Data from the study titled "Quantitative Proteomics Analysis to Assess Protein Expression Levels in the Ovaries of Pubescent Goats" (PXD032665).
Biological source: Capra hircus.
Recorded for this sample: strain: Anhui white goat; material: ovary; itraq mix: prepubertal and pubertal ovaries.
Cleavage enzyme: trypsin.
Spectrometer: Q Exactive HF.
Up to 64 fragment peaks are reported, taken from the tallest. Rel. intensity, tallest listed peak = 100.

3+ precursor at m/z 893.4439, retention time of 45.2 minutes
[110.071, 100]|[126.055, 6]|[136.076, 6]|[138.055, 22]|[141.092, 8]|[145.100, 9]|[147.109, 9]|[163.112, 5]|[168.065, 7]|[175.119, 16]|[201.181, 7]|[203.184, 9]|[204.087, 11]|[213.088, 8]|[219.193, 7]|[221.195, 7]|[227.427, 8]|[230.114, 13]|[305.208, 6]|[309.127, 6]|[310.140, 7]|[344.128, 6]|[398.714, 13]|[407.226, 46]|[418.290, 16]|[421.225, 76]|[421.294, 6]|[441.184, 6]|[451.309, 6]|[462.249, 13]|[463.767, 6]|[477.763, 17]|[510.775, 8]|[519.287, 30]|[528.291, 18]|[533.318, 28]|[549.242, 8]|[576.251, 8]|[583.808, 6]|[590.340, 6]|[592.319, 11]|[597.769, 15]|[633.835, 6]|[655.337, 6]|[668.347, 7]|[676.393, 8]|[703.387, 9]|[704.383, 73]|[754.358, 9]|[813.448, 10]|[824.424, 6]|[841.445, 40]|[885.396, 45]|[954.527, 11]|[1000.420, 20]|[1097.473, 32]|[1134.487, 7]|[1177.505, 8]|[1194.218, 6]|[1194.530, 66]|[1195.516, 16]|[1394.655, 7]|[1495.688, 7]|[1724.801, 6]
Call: [iTRAQ8plex]-LDGNHITQTSLPPDMYEC[Propionamide]LR
P(correct): 0.75
Other possibilities: something unlisted (0.25)
Measured neutral mass: 2677.310 Da
Peaks accounted for:
110.071	Imm-H
136.076	Imm-Y
175.119	y1
213.088	internal-PD
230.114	internal-TQ
309.127	internal-GNH
310.140	internal-PPD
344.128	internal-PDM
418.290	b1
421.225	b5^2
462.249	y3
477.763	b6^2
519.287	b7-H2O^2
528.291	b7^2
533.318	b2
549.242	y8^2
583.808	b8-NH3^2
590.340	b3
592.319	b8^2
597.769	y9^2
633.835	b9-H2O^2
676.393	a4
704.383	b4
754.358	y5
813.448	a5
824.424	b5-NH3
841.445	b5
885.396	y6
954.527	b6
1000.420	y7
1097.473	y8
1177.505	y9-NH3
1194.530	y9
1394.655	y11
1495.688	y12
1724.801	y14